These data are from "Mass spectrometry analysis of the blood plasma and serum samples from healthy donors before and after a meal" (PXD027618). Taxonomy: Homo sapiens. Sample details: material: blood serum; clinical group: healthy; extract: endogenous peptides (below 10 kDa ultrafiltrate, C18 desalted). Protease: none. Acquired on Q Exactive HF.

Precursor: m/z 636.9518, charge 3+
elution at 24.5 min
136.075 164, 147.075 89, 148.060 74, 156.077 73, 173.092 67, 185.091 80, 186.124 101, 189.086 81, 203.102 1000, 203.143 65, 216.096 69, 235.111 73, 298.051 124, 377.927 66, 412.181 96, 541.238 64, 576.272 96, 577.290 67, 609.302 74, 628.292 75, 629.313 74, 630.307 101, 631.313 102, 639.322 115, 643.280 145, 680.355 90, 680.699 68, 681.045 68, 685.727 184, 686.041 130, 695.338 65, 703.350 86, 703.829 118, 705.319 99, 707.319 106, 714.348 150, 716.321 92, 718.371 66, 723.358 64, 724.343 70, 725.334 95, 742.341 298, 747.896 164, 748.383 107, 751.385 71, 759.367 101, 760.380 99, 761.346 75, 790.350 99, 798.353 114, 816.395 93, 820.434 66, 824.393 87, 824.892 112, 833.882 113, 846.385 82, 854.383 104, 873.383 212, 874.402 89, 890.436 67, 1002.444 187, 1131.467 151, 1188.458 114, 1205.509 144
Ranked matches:
- NEERNVMEEGKDFQPS (0.99)
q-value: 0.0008; Source protein: Coatomer subunit beta' (COPB2, P35606); Location: 830-845; Organism: Homo sapiens; Observed mass: 1907.834 Da
Interpreted peaks:
136.075 164 [unassigned], 147.075 89 [unassigned], 148.060 74 [unassigned], 156.077 73 [unassigned], 173.092 67 [unassigned], 185.091 80 [y2-H2O], 186.124 101 [internal-GK], 189.086 81 [unassigned], 203.102 1000 [y2], 203.143 65 [unassigned], 216.096 69 [a2], 235.111 73 [unassigned], 298.051 124 [unassigned], 377.927 66 [unassigned], 412.181 96 [unassigned], 541.238 64 [unassigned], 576.272 96 [unassigned], 577.290 67 [unassigned], 609.302 74 [unassigned], 628.292 75 [unassigned], 629.313 74 [unassigned], 630.307 101 [unassigned], 631.313 102 [unassigned], 639.322 115 [unassigned], 643.280 145 [b5], 680.355 90 [unassigned], 680.699 68 [unassigned], 681.045 68 [unassigned], 685.727 184 [unassigned], 686.041 130 [unassigned], 695.338 65 [unassigned], 703.350 86 [y6-H2O], 703.829 118 [unassigned], 705.319 99 [unassigned], 707.319 106 [b12-H2O++], 714.348 150 [a6], 716.321 92 [b12++], 718.371 66 [unassigned], 723.358 64 [unassigned], 724.343 70 [b6-H2O], 725.334 95 [b6-NH3], 742.341 298 [b6], 747.896 164 [unassigned], 748.383 107 [unassigned], 751.385 71 [unassigned], 759.367 101 [unassigned], 760.380 99 [y7-H2O], 761.346 75 [y7-NH3], 790.350 99 [unassigned], 798.353 114 [unassigned], 816.395 93 [unassigned], 820.434 66 [unassigned], 824.393 87 [y14-H2O++], 824.892 112 [y14-H2O++ iso1], 833.882 113 [unassigned], 846.385 82 [unassigned], 854.383 104 [unassigned], 873.383 212 [b7], 874.402 89 [unassigned], 890.436 67 [unassigned], 1002.444 187 [b8], 1131.467 151 [b9], 1188.458 114 [b10], 1205.509 144 [unassigned]